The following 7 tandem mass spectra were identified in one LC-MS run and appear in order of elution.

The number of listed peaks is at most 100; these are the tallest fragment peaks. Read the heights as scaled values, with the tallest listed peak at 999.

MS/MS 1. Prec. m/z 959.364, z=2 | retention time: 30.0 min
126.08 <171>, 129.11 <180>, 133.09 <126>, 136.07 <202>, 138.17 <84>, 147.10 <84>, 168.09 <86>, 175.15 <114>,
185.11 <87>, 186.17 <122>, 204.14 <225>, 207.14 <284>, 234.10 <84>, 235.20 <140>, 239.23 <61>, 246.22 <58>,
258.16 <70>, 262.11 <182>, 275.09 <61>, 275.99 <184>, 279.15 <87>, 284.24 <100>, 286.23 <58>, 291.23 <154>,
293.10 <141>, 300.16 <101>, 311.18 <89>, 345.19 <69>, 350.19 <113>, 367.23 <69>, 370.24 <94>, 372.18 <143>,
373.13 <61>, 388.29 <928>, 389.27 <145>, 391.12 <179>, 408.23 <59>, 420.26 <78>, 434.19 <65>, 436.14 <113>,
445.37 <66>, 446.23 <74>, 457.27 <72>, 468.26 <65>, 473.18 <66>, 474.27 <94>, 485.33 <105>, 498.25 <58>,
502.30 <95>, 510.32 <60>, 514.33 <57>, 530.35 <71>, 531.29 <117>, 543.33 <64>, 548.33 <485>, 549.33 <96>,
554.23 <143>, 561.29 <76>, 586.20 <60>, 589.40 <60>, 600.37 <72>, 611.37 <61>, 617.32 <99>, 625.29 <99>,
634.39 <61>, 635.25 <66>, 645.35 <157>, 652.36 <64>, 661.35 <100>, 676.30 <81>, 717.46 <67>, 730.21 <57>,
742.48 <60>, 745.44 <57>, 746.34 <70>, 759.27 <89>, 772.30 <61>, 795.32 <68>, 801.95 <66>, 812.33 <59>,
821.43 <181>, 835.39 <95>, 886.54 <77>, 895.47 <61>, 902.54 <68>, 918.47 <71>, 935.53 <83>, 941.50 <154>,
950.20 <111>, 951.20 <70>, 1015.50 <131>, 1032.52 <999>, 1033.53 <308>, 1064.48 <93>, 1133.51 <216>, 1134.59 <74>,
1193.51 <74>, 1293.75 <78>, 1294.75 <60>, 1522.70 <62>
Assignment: AYDC[Carbamidomethyl]DC[Carbamidomethyl]TPNC[Carbamidomethyl]LC[Carbamidomethyl]PSGK [99%]
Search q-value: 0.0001
Ion assignments: y1-H2O at 129.11, imm. Y at 136.07, y1 at 147.10, y2-H2O at 186.17, y2 at 204.14, a2 at 207.14, b2 at 235.20, y3 at 291.23, b3 at 350.19, y4-H2O at 370.24, y4 at 388.29, y4 isotope at 389.27, y8++ at 468.26, b4 at 510.32, y5-H2O at 530.35, y5-NH3 at 531.29, y5 at 548.33, y5 isotope at 549.33, b5 at 625.29, y6 at 661.35, y7 at 821.43, y8-NH3 at 918.47, y8 at 935.53, y9-NH3 at 1015.50, y9 at 1032.52, y9 isotope at 1033.53, y10 at 1133.51, y10 isotope at 1134.59

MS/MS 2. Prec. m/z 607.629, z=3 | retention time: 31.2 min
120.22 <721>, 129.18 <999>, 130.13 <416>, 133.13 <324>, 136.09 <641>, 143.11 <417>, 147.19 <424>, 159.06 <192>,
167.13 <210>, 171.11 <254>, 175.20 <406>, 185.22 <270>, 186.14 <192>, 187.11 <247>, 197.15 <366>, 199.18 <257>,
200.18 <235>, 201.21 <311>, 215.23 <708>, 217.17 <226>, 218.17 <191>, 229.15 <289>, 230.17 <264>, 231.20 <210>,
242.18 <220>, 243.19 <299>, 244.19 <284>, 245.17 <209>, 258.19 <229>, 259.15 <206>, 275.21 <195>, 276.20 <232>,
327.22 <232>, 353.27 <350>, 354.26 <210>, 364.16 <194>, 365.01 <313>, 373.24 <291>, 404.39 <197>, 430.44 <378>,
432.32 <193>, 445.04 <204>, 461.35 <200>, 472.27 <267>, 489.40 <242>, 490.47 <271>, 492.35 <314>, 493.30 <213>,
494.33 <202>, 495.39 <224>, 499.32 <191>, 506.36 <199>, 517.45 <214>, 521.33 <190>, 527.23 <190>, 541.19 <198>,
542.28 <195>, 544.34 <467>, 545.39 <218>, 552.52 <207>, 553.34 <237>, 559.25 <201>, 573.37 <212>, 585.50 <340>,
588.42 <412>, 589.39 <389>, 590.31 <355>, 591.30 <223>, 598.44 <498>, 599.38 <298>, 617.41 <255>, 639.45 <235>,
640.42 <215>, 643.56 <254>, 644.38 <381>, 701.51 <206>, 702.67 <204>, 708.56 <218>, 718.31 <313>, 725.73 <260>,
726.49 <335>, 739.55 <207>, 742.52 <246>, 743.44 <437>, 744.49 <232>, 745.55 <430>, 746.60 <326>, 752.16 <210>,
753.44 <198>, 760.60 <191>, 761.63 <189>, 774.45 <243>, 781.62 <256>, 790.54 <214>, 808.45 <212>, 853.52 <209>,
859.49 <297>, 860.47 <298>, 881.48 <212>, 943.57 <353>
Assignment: EIQFQADEDQKNLSR [99%]
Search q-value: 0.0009
Ion assignments: imm. F at 120.22, y1 at 175.20, a2 at 215.23, b2 at 243.19, y4-NH3 or b8-H2O++ at 472.27, y4 at 489.40, y8++ at 495.39, y10++ at 588.42, y5 at 617.41, y6 at 745.55, y7 at 860.47

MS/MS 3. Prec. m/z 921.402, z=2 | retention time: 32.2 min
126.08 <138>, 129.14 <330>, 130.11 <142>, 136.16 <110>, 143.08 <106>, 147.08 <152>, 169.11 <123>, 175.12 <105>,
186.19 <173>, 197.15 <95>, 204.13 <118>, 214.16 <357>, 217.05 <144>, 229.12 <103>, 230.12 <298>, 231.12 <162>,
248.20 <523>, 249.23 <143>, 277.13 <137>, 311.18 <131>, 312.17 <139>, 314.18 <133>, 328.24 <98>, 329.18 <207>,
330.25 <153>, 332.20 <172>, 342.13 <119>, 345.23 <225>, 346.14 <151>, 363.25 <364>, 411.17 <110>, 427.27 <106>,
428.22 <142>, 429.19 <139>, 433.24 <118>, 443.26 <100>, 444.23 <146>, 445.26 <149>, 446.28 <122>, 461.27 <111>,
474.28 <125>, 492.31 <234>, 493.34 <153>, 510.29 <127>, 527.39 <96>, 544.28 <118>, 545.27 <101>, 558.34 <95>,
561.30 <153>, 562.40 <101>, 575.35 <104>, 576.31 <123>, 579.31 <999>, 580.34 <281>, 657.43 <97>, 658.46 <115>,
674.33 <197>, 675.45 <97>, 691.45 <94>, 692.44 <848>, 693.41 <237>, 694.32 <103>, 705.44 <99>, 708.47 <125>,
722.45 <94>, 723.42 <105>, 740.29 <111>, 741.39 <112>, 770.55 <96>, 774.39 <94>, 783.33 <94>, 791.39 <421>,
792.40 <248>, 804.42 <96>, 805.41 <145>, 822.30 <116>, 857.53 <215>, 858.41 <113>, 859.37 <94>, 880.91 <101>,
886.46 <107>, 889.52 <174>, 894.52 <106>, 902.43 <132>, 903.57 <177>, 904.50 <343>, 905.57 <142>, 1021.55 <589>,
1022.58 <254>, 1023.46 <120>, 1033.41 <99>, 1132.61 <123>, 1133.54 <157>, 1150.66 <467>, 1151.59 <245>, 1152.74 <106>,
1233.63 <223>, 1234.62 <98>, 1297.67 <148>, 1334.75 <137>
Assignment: VNDDTM[Oxidation]ETEVLSEDTK [99%]
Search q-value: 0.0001
Ion assignments: y1-H2O at 129.14, y1 at 147.08, a2 at 186.19, b2-NH3 at 197.15, b2 at 214.16, y2 at 248.20, b3-H2O at 311.18, b3-NH3 at 312.17, b3 at 329.18, y3-H2O at 345.23, y3 at 363.25, b4-NH3 at 427.27, b4 at 444.23, y4-H2O at 474.28, y4 at 492.31, b5 at 545.27, y5-H2O at 561.30, y5 at 579.31, y5 isotope at 580.34, b6-H2O at 674.33, b6-H2O isotope at 675.45, y6 at 692.44, y6 isotope at 693.41, y7-NH3 at 774.39, y7 at 791.39, y7 isotope at 792.40, b7-NH3 at 804.42, y9 at 1021.55, y9 isotope at 1022.58, b9-H2O at 1033.41, y10-NH3 or b10-NH3 at 1133.54, y10 at 1150.66, y10 isotope at 1151.59, y11 at 1297.67

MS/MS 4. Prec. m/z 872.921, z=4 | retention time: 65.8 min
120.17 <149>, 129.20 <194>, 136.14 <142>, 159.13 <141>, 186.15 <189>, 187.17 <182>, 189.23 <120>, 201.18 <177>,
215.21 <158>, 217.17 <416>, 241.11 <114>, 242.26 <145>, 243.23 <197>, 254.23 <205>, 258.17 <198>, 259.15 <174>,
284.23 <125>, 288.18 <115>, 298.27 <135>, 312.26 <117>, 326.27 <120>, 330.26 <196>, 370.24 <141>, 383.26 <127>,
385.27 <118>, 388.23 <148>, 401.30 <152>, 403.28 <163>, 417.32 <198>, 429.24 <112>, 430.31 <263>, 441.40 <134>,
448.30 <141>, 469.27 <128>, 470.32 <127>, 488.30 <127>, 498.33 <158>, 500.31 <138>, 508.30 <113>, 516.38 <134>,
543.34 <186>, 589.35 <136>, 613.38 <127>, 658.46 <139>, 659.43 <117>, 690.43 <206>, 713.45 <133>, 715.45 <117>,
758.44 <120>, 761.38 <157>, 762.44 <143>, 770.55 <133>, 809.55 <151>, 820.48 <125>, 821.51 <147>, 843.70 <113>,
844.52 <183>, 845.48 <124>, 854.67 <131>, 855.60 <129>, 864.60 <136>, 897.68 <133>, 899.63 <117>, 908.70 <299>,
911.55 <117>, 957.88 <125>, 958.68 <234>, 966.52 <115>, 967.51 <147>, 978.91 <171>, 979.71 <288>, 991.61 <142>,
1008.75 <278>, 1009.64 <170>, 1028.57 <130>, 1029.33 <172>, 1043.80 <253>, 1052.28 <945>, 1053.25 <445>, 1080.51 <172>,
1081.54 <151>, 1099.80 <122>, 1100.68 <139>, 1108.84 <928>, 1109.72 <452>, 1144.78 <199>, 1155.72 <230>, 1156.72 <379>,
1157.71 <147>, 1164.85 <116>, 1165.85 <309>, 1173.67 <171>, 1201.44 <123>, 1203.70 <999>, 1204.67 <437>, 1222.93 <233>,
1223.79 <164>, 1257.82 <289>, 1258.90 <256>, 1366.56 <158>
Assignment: GTIEEEVSEADIISTVEFNHDGELLATGDKGGR [99%]
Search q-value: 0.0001
Ion assignments: imm. F at 120.17, b2 at 159.13, b3-H2O at 254.23, b4-H2O at 383.26, b4 at 401.30, y4 at 417.32, y6 at 589.35, y7 at 690.43, b7 at 758.44, y8 at 761.38, y15++ at 770.55, y17++ at 908.70, y18++ at 957.88, y19++ at 1008.75, y20++ at 1052.28, y21++ at 1108.84, y12 at 1173.67, y23++ at 1222.93

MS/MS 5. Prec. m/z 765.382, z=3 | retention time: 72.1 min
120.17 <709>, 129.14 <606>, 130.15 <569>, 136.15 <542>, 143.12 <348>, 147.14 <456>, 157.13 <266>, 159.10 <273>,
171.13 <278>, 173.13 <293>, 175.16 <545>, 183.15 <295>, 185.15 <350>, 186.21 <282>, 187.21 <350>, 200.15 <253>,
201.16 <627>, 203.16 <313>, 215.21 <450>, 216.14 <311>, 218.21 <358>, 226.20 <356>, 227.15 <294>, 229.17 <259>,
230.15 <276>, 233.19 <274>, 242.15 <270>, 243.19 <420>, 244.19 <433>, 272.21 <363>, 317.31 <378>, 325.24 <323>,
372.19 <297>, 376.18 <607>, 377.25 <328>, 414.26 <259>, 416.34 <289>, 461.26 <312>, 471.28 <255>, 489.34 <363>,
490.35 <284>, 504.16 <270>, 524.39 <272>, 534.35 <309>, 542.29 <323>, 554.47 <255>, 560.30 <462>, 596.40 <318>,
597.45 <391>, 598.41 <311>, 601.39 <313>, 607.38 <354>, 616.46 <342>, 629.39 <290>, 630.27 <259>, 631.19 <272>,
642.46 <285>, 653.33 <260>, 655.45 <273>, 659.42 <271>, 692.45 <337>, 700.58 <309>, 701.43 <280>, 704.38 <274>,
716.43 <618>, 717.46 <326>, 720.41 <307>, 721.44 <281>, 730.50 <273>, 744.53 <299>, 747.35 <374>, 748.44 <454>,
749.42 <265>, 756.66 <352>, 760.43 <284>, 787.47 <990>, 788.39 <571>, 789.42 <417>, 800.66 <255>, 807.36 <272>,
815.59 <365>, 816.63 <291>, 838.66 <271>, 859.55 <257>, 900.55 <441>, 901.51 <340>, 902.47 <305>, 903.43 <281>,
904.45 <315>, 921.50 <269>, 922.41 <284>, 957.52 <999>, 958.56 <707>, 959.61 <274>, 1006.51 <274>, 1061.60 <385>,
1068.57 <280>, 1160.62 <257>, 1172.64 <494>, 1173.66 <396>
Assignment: TTPYDIAC[Carbamidomethyl]SISQGLADNAVVAK [99%]
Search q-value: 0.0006
Ion assignments: y1-H2O at 129.14, imm. Y at 136.15, y1 at 147.14, y3++ at 159.10, a2 at 175.16, b2-H2O at 185.15, y2-H2O at 200.15, b2 at 203.16, y2 at 218.21, a3 at 272.21, y3 at 317.31, y4 at 416.34, b5-H2O at 560.30, y6 at 601.39, y7 at 716.43, y7 isotope at 717.46, y8 at 787.47, y8 isotope at 788.39, b16-H2O++ at 838.66, y9 at 900.55, b17++ or b8-H2O at 904.45, b8 at 922.41, y10 at 957.52, y10 isotope at 958.56, y11-NH3 at 1068.57, y12 at 1172.64, y12 isotope at 1173.66

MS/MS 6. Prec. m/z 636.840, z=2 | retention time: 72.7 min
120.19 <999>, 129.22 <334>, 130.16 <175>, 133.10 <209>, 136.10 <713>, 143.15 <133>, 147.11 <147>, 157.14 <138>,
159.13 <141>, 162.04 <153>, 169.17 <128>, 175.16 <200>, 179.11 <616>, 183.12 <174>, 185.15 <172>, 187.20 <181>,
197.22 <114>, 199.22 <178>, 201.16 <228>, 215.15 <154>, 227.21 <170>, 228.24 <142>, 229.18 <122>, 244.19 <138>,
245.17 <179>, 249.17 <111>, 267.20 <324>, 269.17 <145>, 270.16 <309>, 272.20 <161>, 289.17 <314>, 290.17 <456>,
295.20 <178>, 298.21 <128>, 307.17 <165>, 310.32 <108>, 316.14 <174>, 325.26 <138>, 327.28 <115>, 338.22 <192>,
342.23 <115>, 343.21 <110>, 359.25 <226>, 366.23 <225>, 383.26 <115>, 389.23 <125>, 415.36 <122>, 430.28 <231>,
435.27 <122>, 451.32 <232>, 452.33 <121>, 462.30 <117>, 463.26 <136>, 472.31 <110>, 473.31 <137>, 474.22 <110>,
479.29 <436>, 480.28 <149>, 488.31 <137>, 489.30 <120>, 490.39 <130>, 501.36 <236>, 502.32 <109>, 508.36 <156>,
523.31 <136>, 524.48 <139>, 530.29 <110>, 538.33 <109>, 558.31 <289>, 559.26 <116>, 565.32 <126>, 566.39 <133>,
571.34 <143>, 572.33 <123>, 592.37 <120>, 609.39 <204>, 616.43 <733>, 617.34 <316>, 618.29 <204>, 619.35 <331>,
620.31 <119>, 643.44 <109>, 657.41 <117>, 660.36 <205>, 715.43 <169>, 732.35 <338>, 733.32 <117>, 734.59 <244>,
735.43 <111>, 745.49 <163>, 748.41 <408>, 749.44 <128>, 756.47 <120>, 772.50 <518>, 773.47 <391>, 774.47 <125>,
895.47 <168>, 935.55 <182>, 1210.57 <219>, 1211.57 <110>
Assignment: [Gln->pyro-Glu]-QLLYGVWASPR [99%]
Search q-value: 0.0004
Ion assignments: imm. Y at 136.10, y1-H2O at 157.14, imm. W at 159.13, y1 at 175.16, a2 at 197.22, y2 at 272.20, a3 at 310.32, b3 at 338.22, y3-NH3 at 342.23, y3 at 359.25, y4 at 430.28, a4 at 473.31, b4 at 501.36, b5 at 558.31, b5 isotope at 559.26, y5 at 616.43, y5 isotope at 617.34, b6 at 657.41, y6 at 715.43, y7 at 772.50, y8 at 935.55

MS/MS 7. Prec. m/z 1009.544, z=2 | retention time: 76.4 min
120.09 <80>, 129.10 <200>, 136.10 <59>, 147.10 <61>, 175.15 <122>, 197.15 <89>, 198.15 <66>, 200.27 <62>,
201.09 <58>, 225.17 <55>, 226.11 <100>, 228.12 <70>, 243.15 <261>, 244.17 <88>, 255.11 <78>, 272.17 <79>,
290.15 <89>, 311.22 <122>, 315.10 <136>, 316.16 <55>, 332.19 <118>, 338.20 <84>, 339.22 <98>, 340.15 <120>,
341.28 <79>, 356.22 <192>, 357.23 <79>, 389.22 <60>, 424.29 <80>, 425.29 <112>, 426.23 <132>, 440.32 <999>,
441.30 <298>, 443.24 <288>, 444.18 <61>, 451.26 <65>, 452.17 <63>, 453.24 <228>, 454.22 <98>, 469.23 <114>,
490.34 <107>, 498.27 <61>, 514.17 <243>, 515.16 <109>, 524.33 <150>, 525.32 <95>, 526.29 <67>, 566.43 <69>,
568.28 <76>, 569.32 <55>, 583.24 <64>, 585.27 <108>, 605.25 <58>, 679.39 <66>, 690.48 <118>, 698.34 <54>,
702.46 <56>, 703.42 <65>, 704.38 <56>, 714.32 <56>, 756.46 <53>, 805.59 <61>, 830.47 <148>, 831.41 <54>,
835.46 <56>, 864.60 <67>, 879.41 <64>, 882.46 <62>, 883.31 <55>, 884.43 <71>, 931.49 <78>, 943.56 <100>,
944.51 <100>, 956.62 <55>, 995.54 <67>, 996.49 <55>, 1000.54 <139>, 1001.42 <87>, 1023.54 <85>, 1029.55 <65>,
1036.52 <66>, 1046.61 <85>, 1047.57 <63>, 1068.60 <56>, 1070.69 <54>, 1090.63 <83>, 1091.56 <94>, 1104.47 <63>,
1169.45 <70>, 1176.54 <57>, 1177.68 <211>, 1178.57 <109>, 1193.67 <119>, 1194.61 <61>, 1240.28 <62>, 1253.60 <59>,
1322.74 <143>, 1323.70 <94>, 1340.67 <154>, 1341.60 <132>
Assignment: QNIINLEFDQLSLTLEK [99%]
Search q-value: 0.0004
Ion assignments: imm. F at 120.09, y1-H2O at 129.10, y1 at 147.10, b2-H2O at 225.17, b2-NH3 at 226.11, b2 at 243.15, b3-H2O at 338.20, b3-NH3 at 339.22, b3 at 356.22, y3 at 389.22, b4-H2O at 451.26, b4 at 469.23, y4 at 490.34, b5-NH3 at 566.43, b5 at 583.24, b6-NH3 at 679.39, y6 at 690.48, y8 at 931.49, parent-H2O++ at 1000.54, y9-NH3 at 1029.55, y9 at 1046.61, y9 isotope at 1047.57, y10 at 1193.67, y10 isotope at 1194.61, y11 at 1322.74, y11 isotope at 1323.70

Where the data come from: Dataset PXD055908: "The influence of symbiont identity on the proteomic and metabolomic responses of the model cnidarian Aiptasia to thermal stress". The sample analysed here came from Exaiptasia diaphana. The study asks how the identity of the dinoflagellate symbiont (native Breviolum minutum versus non-native Symbiodinium microadriaticum or Durusdinium trenchii) shapes the host proteome and metabolome response of the anemone Aiptasia to heat stress. Inoculated anemones were kept at control temperature or ramped to 32 °C, with 5 replicate jars per symbiont and temperature, and the host fraction was analysed. Experimental condition: material: host tissue fraction (symbionts removed). Digest: trypsin. The measurements used Orbitrap Fusion Lumos as the mass spectrometer and HCD for fragmentation. Fragments were measured at unit resolution, so match them within 0.5 m/z.